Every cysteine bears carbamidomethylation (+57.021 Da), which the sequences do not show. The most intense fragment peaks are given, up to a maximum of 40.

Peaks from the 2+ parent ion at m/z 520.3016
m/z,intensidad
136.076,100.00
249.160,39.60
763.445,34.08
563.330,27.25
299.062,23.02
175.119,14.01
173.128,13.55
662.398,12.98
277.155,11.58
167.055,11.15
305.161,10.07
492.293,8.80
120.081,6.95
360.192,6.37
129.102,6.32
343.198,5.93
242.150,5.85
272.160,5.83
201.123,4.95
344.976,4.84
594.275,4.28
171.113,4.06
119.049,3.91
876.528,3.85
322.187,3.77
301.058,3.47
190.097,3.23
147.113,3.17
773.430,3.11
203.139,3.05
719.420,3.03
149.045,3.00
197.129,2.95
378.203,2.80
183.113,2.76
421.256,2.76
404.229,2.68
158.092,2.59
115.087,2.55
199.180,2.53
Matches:
* YLTVAAVFR, 0.99
Formula: C50H78N12O12
Monoisotopic mass: 1038.5862 Da
Mass error: +2.3 ppm
Bond coverage: 8 of 8
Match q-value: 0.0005
Observed mass: 1038.589 Da
Order taken from the database: none
Assigned peaks: 120.081 = F immonium, 136.076 = Y immonium, 158.092 = y1-NH3, 171.113 = int(VA), 173.128 = int(TV-CO), 175.119 = y1, 183.113 = int(TV-H2O), 201.123 = int(TV), 242.150 = int(VAA), 249.160 = a2, 272.160 = int(TVA), 277.155 = b2, 305.161 = y2-NH3, 322.187 = y2, 343.198 = int(TVAA), 360.192 = b3-H2O, 378.203 = b3, 404.229 = y3-NH3, 421.256 = y3, 492.293 = y4, 563.330 = y5, 662.398 = y6, 763.445 = y7, 876.528 = y8

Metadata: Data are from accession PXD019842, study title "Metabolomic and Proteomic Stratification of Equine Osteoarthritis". Taxonomy: Equus caballus. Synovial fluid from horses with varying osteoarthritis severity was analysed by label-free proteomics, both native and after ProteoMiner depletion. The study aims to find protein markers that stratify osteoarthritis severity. Digestion enzyme: trypsin. The instrument was Q Exactive.